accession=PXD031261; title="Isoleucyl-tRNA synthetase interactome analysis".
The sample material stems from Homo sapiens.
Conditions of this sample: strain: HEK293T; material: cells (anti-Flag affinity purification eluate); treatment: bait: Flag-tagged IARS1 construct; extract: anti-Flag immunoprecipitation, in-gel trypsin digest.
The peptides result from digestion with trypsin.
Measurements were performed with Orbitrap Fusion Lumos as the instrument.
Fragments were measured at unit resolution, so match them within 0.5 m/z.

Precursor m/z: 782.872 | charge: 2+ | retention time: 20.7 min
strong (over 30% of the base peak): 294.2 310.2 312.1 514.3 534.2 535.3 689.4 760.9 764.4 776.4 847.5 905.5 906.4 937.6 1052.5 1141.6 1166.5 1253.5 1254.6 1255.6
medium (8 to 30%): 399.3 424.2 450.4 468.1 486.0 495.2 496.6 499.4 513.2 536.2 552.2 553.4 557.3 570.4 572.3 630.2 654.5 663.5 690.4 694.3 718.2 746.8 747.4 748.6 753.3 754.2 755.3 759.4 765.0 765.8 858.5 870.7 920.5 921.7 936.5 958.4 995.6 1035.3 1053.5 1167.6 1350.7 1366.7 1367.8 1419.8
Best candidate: TPLSNFESHQNYK (prob. 99%)
Calculated monoisotopic mass: 1563.7318 Da | Explained intensity: 49% | Backbone bonds with an ion: 10 of 12 | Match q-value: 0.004 | Neutral mass: 1563.729 Da | Order taken from the database: T1-P2, Y12-K13
Peak labels:
  294.2 b3-H2O+
  310.2 y2+
  312.1 b3+
  399.3 b4+
  424.2 y3+
  513.2 b5+
  534.2 y4-H2O+
  535.3 y4-NH3+
  552.2 y4+
  689.4 y5+
  690.4 y5+ iso1
  759.4 y6-NH3+
  776.4 y6+
  858.5 b8-H2O+
  905.5 y7+
  1052.5 y8+
  1053.5 y8+ iso1
  1141.6 b10+
  1166.5 y9+
  1167.6 y9+ iso1
  1253.5 y10+
  1254.6 y10+ iso1
  1366.7 y11+
  1367.8 y11+ iso1